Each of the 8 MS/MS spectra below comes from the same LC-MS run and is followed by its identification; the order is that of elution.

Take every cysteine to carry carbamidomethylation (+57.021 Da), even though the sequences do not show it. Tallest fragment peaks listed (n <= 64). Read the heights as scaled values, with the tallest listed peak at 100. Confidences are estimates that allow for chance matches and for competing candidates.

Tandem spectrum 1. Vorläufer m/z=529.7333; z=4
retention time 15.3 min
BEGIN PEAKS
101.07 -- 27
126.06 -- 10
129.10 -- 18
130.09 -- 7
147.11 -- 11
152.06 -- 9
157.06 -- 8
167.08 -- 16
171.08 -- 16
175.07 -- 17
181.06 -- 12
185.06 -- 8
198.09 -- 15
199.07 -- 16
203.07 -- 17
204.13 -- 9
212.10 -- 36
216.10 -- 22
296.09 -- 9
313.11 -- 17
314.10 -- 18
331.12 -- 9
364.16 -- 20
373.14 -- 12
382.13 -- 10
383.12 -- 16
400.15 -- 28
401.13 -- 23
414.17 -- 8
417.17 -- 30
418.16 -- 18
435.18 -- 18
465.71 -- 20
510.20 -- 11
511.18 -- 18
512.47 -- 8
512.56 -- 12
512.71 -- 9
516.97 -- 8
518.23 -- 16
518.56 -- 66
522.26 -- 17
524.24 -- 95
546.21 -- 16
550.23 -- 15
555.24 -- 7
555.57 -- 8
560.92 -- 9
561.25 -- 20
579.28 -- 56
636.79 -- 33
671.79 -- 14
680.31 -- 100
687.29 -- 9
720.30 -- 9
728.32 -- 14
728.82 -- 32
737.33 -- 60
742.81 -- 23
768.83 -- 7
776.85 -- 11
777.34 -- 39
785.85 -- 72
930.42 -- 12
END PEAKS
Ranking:
1. QSDSQPNSDNLSRHGECGK [confident, 99%]
Chemical formula: C81H130N30O35S
Share of listed intensity explained: 70%
Residues whose order the peaks leave open: Q1-S2, S12-R13, G15-E16
Fragment matches: {"y1": 147.11, "y2": 204.13, "y3": 364.16, "y5": 550.23, "y6": 687.29, "y8": 930.42, "y8++": 465.71, "y9++": 522.26, "y10++": 579.28, "y11++": 636.79, "y12++": 680.31, "y13++": 737.33, "y14++": 785.85, "y14+++": 524.24, "b2": 216.10, "b3": 331.12, "b4": 418.16, "b5": 546.21, "y1-H2O": 129.10, "y1-NH3": 130.09, "y12-NH3++": 671.79, "y13-H2O++": 728.32, "y13-NH3++": 728.82, "y14-H2O++": 776.85, "y14-NH3++": 777.34, "b2-H2O": 198.09, "b2-NH3": 199.07, "b3-H2O": 313.11, "b3-NH3": 314.10, "b4-H2O": 400.15, "b4-NH3": 401.13, "a1": 101.07, "SD-CO internal": 175.07, "SD-H2O internal": 185.06, "SD internal": 203.07, "PN internal": 212.10}

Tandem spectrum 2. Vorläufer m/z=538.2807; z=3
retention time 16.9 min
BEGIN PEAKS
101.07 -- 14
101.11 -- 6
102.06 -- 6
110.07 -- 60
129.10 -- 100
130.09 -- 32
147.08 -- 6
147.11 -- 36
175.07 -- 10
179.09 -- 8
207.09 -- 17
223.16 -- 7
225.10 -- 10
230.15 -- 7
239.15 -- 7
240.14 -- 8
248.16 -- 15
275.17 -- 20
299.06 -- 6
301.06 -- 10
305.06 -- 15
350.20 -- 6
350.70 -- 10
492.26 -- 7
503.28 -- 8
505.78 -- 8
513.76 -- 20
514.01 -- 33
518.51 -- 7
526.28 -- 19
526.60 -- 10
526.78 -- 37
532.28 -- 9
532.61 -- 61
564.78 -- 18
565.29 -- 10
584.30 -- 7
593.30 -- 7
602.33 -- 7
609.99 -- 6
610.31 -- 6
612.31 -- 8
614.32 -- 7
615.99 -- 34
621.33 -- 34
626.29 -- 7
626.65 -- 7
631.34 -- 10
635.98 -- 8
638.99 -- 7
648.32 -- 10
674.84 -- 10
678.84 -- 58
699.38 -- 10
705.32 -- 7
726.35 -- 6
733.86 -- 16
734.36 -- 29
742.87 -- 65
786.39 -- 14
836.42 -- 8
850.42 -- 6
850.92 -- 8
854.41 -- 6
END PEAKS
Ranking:
1. KQDIPREDQGPTTK [confident, 99%]
Chemical formula: C67H113N21O25
Share of listed intensity explained: 53%
Residues whose order the peaks leave open: P5-D8, P11-T12
Fragment matches: {"y1": 147.11, "y2": 248.16, "y5": 503.28, "y6": 631.34, "y10++": 564.78, "y11++": 621.33, "y12++": 678.84, "y13++": 742.87, "b10++": 584.30, "b13++": 733.86, "y1-H2O": 129.10, "y1-NH3": 130.09, "y2-H2O": 230.15, "y6-NH3": 614.32, "y13-NH3++": 734.36, "b2-H2O": 239.15, "b2-NH3": 240.14, "b5-NH3": 565.29, "a1": 101.11, "parent-H2O+++": 532.28, "parent-NH3+++": 532.61, "PREDQ internal": 626.29, "Imm-Q": 101.07, "Imm-E": 102.06}

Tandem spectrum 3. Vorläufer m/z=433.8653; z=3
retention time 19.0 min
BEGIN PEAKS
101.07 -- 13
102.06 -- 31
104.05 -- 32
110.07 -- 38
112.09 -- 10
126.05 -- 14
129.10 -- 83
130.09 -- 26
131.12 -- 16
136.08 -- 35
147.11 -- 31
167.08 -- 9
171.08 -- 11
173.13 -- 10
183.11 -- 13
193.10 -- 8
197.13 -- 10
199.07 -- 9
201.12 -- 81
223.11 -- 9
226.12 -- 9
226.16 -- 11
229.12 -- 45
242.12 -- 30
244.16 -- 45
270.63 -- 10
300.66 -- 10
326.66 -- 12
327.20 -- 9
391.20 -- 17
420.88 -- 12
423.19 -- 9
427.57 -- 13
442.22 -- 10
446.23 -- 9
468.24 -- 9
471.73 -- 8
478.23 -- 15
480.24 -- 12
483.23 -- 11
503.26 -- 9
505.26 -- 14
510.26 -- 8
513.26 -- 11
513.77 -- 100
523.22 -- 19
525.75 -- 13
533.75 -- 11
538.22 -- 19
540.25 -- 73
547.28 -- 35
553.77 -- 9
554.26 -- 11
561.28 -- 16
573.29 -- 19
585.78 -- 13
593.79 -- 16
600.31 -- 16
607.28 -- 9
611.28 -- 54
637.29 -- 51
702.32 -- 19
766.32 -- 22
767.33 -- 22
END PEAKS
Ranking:
1. ESQRGMGYM(ox)PK [confident, 99%]
Chemical formula: C53H86N16O18S2
Share of listed intensity explained: 45%
Residues whose order the peaks leave open: S2-Q3, R4-M6
Fragment matches: {"y1": 147.11, "y2": 244.16, "y3": 391.20, "y4": 554.26, "y5": 611.28, "y8++": 478.23, "y10++": 585.78, "y1-H2O": 129.10, "y1-NH3": 130.09, "y2-H2O": 226.16, "y3-CH4SO": 327.20, "y5-CH4SO": 547.28, "y8-CH4SO++": 446.23, "y9-NH3++": 533.75, "b2-H2O": 199.07, "b4-H2O": 483.23, "b4-H2O++": 242.12, "b5-H2O": 540.25, "b5-H2O++": 270.63, "a1": 102.06, "Imm-Q": 101.07, "Imm-M": 104.05, "Imm-R-NH3": 112.09, "Imm-Y": 136.08}

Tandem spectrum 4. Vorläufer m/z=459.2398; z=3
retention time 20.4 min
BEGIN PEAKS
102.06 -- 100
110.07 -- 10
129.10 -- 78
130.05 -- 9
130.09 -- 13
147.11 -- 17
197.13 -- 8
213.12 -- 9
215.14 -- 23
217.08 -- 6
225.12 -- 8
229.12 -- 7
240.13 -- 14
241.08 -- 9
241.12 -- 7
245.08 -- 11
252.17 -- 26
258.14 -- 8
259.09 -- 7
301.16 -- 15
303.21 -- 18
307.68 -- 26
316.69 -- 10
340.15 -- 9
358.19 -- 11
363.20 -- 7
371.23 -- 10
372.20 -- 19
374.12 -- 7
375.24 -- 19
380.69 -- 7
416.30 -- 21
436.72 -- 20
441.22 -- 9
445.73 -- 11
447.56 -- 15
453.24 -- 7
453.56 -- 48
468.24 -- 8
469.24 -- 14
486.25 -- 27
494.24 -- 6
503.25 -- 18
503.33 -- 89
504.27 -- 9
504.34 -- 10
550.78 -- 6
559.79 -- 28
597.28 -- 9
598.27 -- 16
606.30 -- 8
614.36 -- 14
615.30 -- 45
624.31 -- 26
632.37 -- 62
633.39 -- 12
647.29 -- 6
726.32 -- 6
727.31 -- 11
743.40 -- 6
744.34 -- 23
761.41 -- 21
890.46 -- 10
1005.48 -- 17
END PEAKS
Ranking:
1. KELDEEESIRK [confident, 99%]
Chemical formula: C57H98N16O23
Share of listed intensity explained: 82%
Residues whose order the peaks leave open: none
Fragment matches: {"y1": 147.11, "y2": 303.21, "y3": 416.30, "y4": 503.33, "y4++": 252.17, "y5": 632.37, "y5++": 316.69, "y6": 761.41, "y7": 890.46, "y7++": 445.73, "y8": 1005.48, "y8++": 503.25, "y9++": 559.79, "y10++": 624.31, "b2": 258.14, "b3": 371.23, "b4": 486.25, "b5": 615.30, "b6": 744.34, "y1-H2O": 129.10, "y1-NH3": 130.09, "y5-H2O": 614.36, "y5-H2O++": 307.68, "y6-H2O": 743.40, "y6-H2O++": 372.20, "y7-H2O++": 436.72, "y8-H2O++": 494.24, "y9-H2O++": 550.78, "b2-H2O": 240.13, "b2-NH3": 241.12, "b4-H2O": 468.24, "b5-H2O": 597.28, "b5-NH3": 598.27, "b6-H2O": 726.32, "b6-NH3": 727.31, "b10-H2O++": 606.30, "parent-H2O+++": 453.24, "parent-NH3+++": 453.56, "ES internal": 217.08, "LD internal": 229.12, "EE-H2O internal": 241.08, "DE internal": 245.08, "EE internal": 259.09, "DEE internal": 374.12, "Imm-E": 102.06}

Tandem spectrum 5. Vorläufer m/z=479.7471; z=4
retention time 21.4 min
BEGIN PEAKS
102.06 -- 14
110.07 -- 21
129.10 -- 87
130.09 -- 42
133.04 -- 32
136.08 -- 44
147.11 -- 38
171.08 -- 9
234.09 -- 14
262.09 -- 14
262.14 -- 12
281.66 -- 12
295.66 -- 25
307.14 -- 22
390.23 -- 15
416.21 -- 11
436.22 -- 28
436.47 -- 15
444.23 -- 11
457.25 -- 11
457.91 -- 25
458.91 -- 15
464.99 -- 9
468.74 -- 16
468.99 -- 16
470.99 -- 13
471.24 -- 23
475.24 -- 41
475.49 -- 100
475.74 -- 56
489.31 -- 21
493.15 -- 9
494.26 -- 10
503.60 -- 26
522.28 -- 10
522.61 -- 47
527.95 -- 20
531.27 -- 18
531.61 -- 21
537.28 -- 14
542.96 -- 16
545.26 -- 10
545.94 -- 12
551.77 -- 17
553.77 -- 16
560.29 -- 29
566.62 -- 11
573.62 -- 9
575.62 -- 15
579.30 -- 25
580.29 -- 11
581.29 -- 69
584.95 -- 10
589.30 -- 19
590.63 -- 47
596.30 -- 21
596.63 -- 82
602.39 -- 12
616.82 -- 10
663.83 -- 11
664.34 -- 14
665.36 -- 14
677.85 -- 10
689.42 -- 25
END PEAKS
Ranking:
1. YNRRPAETNLRHTCK [confident, 99%]
Chemical formula: C79H130N30O24S
Share of listed intensity explained: 47%
Residues whose order the peaks leave open: Y1-R4, P5-E7, T8-N9, L10-R11
Fragment matches: {"y1": 147.11, "y2": 307.14, "y4": 545.26, "y11++": 663.83, "b4++": 295.66, "b7++": 444.23, "b9++": 551.77, "b11+++": 457.91, "b12+++": 503.60, "b13+++": 537.28, "b14+++": 590.63, "y1-H2O": 129.10, "y1-NH3": 130.09, "b11-NH3++": 677.85, "parent-H2O++++": 475.24, "parent-NH3++++": 475.49, "Imm-E": 102.06, "Imm-H": 110.07, "Imm-C(cam)": 133.04, "Imm-Y": 136.08, "parent-NH3++++ 13C": 475.74, "y11++ 13C": 664.34}

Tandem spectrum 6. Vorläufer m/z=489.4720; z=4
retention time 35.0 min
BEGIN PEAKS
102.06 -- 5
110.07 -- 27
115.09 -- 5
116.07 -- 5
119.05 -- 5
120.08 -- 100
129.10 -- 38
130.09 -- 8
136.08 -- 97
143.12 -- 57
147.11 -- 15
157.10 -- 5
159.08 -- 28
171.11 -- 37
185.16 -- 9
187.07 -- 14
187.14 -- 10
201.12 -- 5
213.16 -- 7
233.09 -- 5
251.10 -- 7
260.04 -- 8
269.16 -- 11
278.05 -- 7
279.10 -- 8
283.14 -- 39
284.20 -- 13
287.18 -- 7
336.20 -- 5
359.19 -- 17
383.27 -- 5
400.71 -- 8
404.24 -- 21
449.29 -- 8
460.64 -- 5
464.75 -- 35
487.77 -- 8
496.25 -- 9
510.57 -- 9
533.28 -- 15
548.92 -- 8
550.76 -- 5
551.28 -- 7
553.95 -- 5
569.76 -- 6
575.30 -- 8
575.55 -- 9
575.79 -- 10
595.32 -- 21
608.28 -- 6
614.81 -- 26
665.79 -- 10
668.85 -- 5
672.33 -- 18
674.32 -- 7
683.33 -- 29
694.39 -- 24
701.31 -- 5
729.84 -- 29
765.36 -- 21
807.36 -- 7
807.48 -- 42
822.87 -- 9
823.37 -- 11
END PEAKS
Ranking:
1. FYDADDYHPEENRRK [confident, 99%]
Chemical formula: C85H119N25O29
Share of listed intensity explained: 54%
Residues whose order the peaks leave open: F1-Y2, P9-E11, N12-R14
Fragment matches: {"y1": 147.11, "y4++": 287.18, "y7++": 464.75, "y8++": 533.28, "y9++": 614.81, "y10++": 672.33, "y11++": 729.84, "y12++": 765.36, "y12+++": 510.57, "y13++": 822.87, "y13+++": 548.92, "y1-H2O": 129.10, "y1-NH3": 130.09, "a2": 283.14, "DA-CO internal": 159.08, "DA internal": 187.07, "YD-CO internal": 251.10, "YD internal": 279.10, "Imm-E": 102.06, "Imm-H": 110.07, "Imm-F": 120.08, "Imm-Y": 136.08, "y13++ 13C": 823.37}

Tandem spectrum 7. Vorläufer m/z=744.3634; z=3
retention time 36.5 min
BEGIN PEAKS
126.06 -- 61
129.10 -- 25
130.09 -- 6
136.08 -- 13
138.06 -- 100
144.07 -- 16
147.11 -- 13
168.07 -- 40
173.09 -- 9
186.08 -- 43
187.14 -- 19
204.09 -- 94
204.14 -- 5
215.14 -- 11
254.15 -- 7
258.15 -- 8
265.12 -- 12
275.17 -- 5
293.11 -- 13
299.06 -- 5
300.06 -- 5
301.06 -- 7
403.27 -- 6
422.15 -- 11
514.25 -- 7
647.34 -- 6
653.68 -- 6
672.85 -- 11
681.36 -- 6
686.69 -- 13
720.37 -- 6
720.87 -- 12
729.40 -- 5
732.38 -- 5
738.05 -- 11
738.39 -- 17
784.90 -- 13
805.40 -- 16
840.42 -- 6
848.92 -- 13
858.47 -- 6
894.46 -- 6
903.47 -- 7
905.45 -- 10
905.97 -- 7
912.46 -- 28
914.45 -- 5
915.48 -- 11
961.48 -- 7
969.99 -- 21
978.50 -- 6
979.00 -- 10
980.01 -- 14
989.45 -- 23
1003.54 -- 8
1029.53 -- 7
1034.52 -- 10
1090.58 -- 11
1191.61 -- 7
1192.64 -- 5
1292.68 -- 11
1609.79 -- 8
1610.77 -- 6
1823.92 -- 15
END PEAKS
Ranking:
1. YEELQQTAGRHGDDLRNTK [probable, 90%]
Chemical formula: C92H147N31O34
Share of listed intensity explained: 21%
Residues whose order the peaks leave open: T7-T18
Fragment matches: {"y1": 147.11, "y13++": 720.87, "y14++": 784.90, "y15++": 848.92, "y16++": 905.45, "y17++": 969.99, "y18++": 1034.52, "b2": 293.11, "b3": 422.15, "y1-H2O": 129.10, "y1-NH3": 130.09, "y3-NH3++": 173.09, "y6-NH3": 729.40, "y15-NH3++": 840.42, "y17-NH3++": 961.48, "a2": 265.12, "Imm-Y": 136.08}

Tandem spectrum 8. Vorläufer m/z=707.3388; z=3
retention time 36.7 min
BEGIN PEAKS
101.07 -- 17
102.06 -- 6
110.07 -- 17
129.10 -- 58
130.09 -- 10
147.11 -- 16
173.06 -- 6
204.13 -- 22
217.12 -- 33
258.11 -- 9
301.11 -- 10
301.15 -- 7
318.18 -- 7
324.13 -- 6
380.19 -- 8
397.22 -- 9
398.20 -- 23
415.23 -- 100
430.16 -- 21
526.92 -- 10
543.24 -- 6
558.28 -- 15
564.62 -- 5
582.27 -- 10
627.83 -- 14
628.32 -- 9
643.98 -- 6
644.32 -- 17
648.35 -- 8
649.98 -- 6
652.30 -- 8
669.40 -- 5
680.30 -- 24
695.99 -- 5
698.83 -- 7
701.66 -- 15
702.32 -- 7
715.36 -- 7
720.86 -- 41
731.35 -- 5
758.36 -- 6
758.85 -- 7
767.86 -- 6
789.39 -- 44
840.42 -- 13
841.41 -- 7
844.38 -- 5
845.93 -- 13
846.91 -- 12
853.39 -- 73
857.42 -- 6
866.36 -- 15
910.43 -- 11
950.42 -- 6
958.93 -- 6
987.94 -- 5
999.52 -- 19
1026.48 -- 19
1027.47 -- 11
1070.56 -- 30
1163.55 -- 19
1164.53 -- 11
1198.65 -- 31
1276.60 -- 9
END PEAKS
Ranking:
1. GDQELHGEPTRIQEDPNGK [confident, 99%]
Chemical formula: C87H138N28O34
Share of listed intensity explained: 63%
Residues whose order the peaks leave open: G1-D2, G7-E8, P9-Q13, E14-D15
Fragment matches: {"y1": 147.11, "y2": 204.13, "y3": 318.18, "y4": 415.23, "y11++": 627.83, "y13++": 720.86, "y14++": 789.39, "y15++": 845.93, "b2": 173.06, "b3": 301.11, "b4": 430.16, "b5": 543.24, "b6": 680.30, "b8": 866.36, "b13++": 731.35, "b15++": 853.39, "b17++": 958.93, "y1-H2O": 129.10, "y1-NH3": 130.09, "y3-NH3": 301.15, "y4-H2O": 397.22, "y4-NH3": 398.20, "b15-H2O++": 844.38, "b17-NH3++": 950.42, "a6": 652.30, "parent-NH3+++": 701.66, "QE internal": 258.11, "HGE internal": 324.13, "ELH internal": 380.19, "Imm-Q": 101.07, "Imm-E": 102.06, "Imm-H": 110.07}

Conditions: The sample analysed here came from Homo sapiens. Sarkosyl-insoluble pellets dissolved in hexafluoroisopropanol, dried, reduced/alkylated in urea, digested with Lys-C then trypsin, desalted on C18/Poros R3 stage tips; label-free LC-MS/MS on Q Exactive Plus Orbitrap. Proteolysis was carried out with trypsin. Fragmentation mode: HCD.